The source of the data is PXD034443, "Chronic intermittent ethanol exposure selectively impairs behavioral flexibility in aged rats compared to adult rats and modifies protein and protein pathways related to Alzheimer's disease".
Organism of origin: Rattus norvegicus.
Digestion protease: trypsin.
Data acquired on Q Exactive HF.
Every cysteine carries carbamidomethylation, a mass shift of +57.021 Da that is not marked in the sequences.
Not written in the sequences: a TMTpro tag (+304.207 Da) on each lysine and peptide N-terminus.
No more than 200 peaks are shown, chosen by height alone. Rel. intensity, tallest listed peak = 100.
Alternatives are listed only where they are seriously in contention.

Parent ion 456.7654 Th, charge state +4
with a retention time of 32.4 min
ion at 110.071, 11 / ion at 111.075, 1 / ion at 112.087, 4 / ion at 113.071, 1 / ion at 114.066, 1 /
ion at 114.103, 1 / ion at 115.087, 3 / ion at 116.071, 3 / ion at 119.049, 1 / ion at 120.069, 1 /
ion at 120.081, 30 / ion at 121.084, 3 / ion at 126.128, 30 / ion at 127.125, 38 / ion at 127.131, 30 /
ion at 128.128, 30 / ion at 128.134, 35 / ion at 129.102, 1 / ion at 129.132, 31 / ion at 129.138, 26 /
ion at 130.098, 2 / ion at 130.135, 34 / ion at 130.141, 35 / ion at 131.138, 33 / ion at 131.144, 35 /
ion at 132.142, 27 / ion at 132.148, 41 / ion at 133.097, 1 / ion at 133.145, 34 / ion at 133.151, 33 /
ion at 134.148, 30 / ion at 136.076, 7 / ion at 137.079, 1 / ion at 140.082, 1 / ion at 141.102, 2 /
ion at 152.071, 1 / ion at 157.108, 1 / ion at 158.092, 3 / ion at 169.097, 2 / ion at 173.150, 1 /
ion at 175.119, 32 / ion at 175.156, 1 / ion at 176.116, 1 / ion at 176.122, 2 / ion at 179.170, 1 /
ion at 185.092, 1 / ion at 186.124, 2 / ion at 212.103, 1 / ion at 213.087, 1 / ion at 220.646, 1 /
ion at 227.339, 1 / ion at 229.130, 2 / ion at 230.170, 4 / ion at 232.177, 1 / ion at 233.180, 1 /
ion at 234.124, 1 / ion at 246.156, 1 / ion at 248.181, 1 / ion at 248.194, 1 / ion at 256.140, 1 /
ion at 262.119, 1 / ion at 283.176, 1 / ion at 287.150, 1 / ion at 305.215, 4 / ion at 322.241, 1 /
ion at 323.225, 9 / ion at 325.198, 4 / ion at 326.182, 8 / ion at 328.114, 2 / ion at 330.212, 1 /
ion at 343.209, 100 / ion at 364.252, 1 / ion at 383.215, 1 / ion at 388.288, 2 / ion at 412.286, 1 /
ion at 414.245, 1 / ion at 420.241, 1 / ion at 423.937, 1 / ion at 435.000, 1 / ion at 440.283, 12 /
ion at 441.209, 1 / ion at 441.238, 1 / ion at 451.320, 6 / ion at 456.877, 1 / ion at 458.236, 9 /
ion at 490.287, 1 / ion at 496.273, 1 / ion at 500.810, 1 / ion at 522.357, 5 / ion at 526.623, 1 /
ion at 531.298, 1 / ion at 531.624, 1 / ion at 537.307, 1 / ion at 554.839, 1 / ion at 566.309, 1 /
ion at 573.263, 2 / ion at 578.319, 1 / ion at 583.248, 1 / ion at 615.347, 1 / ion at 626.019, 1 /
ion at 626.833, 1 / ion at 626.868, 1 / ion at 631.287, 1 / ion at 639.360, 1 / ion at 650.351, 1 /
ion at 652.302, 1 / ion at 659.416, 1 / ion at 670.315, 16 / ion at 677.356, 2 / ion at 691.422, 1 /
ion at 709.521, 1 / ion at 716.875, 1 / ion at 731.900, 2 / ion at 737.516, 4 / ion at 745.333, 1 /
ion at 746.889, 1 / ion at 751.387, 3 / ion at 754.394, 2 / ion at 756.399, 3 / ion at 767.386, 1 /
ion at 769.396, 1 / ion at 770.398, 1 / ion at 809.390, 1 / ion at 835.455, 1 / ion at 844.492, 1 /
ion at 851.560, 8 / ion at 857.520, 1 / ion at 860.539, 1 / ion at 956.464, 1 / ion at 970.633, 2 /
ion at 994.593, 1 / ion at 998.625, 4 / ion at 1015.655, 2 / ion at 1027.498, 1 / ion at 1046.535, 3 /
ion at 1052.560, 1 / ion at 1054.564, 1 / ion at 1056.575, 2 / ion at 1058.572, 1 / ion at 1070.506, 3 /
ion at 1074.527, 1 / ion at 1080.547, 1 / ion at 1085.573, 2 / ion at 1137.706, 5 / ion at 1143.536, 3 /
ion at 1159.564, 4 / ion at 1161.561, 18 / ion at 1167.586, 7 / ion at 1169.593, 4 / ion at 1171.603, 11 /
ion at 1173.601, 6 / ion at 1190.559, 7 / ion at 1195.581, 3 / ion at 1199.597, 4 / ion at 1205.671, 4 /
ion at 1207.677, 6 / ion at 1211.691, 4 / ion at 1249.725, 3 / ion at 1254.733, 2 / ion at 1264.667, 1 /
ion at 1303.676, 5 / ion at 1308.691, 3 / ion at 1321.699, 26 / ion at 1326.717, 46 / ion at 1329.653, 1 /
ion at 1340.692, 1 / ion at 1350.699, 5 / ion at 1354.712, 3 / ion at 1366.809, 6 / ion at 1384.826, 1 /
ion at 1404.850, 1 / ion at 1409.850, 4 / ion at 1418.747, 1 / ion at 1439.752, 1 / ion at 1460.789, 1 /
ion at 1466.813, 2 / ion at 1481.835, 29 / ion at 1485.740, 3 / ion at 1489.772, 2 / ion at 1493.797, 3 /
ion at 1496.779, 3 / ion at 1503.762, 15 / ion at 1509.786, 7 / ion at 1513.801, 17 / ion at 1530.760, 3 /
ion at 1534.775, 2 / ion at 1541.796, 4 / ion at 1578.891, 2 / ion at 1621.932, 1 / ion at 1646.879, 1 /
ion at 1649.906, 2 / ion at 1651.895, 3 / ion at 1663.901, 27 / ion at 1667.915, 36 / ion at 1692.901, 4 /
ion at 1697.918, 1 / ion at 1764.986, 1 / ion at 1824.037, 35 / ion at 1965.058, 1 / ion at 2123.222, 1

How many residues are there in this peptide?
Length: 10 residues.

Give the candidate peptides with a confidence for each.
1) KNFRPDDPAR (near certain)

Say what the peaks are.
112.087 immonium R-NH3 | 120.081 immonium F | 121.084 immonium F isotope | 126.128 reporter ion | 127.125 reporter ion | 127.131 reporter ion | 128.128 reporter ion | 128.134 reporter ion | 129.132 reporter ion | 129.138 reporter ion | 130.135 reporter ion | 130.141 reporter ion | 131.138 reporter ion | 131.144 reporter ion | 132.142 reporter ion | 132.148 reporter ion | 133.145 reporter ion | 133.151 reporter ion | 134.148 reporter ion | 157.108 y1-H2O | 158.092 y1-NH3 | 175.119 y1 | 176.122 y1 isotope | 229.130 y2-NH3 | 246.156 y2 | 305.215 whole tag | 325.198 y3-H2O | 326.182 y3-NH3 | 328.114 internal PDD | 343.209 y3 | 441.209 y4-NH3 | 573.263 y5 | 652.302 y6-H2O | 670.315 y6 | 709.521 a1 | 737.516 b1 | 809.390 y7-NH3 | 851.560 b2 | 956.464 y8-NH3 | 970.633 a3 | 998.625 b3 | 1070.506 y9-NH3 | 1137.706 b4-NH3 | 1366.809 b6 | 1481.835 b7 | 1578.891 b8 | 1824.037 p